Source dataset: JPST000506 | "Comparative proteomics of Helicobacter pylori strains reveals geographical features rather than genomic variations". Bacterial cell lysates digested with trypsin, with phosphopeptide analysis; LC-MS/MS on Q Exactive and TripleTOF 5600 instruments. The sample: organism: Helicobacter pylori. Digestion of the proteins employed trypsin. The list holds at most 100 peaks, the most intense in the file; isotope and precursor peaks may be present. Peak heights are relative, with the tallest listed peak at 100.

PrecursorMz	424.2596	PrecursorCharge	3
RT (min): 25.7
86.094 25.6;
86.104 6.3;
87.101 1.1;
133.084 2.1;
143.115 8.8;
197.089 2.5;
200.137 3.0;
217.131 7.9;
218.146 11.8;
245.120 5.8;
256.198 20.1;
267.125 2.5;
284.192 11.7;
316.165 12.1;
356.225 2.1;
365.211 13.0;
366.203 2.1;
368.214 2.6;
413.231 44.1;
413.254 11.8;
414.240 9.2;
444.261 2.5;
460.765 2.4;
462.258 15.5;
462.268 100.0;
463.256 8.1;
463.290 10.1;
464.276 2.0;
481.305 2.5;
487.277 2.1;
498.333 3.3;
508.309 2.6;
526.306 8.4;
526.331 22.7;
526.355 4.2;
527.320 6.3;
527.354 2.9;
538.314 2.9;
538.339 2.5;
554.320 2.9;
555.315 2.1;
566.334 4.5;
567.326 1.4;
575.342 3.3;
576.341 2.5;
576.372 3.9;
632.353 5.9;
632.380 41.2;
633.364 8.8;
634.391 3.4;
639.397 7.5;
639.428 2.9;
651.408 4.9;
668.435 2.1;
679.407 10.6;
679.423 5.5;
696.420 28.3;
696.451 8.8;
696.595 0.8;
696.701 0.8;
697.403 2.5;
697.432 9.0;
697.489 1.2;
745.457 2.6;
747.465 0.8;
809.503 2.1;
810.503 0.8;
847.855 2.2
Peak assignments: 86.094 = immonium L/I, 143.115 = a_1, 200.137 = y_2-H2O, 218.146 = y_2, 256.198 = a_2, 284.192 = b_2, 365.211 = y_3, 413.231 = b_3, 462.268 = y_4, 508.309 = b_4-H2O, 526.331 = b_4, 575.342 = y_5, 576.341 = y_5 M+1, 632.380 = y_6, 639.397 = b_5, 696.420 = b_6, 745.457 = y_7, 809.503 = b_7, 810.503 = b_7 M+1
Peptide call: (cam)-LLELLGLPFAK [75%]